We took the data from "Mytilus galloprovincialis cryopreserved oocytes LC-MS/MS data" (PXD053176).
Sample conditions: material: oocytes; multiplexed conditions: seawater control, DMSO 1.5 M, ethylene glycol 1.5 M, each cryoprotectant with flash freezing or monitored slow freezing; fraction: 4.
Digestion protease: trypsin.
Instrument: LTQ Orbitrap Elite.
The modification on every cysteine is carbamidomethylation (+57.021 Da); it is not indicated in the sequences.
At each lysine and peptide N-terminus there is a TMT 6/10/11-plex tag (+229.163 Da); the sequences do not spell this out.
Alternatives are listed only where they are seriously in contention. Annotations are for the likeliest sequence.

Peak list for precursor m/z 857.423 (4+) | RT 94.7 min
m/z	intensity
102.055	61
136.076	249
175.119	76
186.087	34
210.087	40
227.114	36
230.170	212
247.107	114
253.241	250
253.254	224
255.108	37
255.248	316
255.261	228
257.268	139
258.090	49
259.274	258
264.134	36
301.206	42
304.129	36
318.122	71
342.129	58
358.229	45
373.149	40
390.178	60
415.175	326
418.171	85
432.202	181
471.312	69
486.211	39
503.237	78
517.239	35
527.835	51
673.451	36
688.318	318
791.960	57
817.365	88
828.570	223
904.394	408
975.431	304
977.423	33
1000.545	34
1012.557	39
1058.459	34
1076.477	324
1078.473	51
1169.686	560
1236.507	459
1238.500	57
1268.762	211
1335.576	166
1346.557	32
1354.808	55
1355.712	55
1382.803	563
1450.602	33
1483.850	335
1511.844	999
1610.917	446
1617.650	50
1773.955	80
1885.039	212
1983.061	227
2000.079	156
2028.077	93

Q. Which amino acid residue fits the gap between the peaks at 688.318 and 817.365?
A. The distance between the peaks is 129.047, which fits the residue mass of glutamate (E), 129.043.

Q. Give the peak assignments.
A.
| m/z | ion |
|---|---|
| 102.055 | immonium E |
| 136.076 | immonium Y |
| 175.119 | y1 |
| 186.087 | internal GQ |
| 230.170 | cleaved tag |
| 258.090 | internal PC |
| 301.206 | b1 |
| 318.122 | y2-NH3 |
| 342.129 | internal PED |
| 358.229 | b2 |
| 415.175 | y3-NH3 |
| 432.202 | y3 |
| 471.312 | b3 |
| 486.211 | y4-NH3 |
| 503.237 | y4 |
| 527.835 | b6(2+) |
| 688.318 | y6 |
| 817.365 | y7 |
| 828.570 | b4 |
| 904.394 | y8 |
| 975.431 | y9 |
| 1058.459 | y10-H2O |
| 1076.477 | y10 |
| 1169.686 | b7 |
| 1236.507 | y11 |
| 1268.762 | b8 |
| 1335.576 | y12 |
| 1354.808 | a9 |
| 1382.803 | b9 |
| 1483.850 | a10 |
| 1511.844 | b10 |
| 1610.917 | b11 |
| 2028.077 | b15-CH4SO |

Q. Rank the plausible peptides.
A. {"AGIKPEDVNEVYM(ox)GNVCTASEGQAPCR": "90%"}

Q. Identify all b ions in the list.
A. b1, b2, b3, b4, b6, b7, b8, b9, b10 and b11.